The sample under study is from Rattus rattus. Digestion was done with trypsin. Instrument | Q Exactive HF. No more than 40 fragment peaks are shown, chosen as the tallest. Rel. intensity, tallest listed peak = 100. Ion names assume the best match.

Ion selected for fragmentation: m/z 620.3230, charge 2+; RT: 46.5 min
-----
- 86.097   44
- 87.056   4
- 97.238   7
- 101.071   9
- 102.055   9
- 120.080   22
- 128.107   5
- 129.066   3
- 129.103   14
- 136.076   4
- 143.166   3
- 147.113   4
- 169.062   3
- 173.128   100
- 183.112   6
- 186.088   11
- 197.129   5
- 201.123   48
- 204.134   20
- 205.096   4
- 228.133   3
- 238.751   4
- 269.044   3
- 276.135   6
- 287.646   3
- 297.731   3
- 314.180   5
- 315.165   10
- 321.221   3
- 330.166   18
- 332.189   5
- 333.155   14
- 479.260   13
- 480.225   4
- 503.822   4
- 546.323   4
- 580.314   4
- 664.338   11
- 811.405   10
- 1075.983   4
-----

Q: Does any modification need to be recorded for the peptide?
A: No modification to report.

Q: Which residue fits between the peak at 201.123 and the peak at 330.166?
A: The interval measures 129.043 and matches glutamate (E), residue mass 129.043.

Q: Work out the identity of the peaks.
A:
147.113 → y1
204.134 → y2
332.189 → y3
479.260 → y4
664.338 → y6
811.405 → y7
201.123 → b2
330.166 → b3
129.103 → y1-H2O
314.180 → y3-H2O
315.165 → y3-NH3
183.112 → b2-H2O
173.128 → a2
186.088 → int(GQ)
205.096 → int(FG)
276.135 → int(QF)
333.155 → int(FGQ)
480.225 → int(FGQF)
86.097 → immonium L/I
101.071 → immonium Q
102.055 → immonium E
120.080 → immonium F

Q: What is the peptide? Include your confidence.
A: SIEVFGQFQGK
Confidence: 0.99

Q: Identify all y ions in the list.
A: y1, y2, y3, y4, y6 and y7.

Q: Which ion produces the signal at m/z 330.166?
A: You are looking at b3 at m/z 330.166, which corresponds to the first 3 residues (SIE), charge 1+.

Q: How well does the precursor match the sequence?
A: m/z calculated: 620.3220. Resulting error: +1.5 ppm.

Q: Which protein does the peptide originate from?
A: Complement component C9 (C9, Q62930, Rattus norvegicus), residues 64 to 74.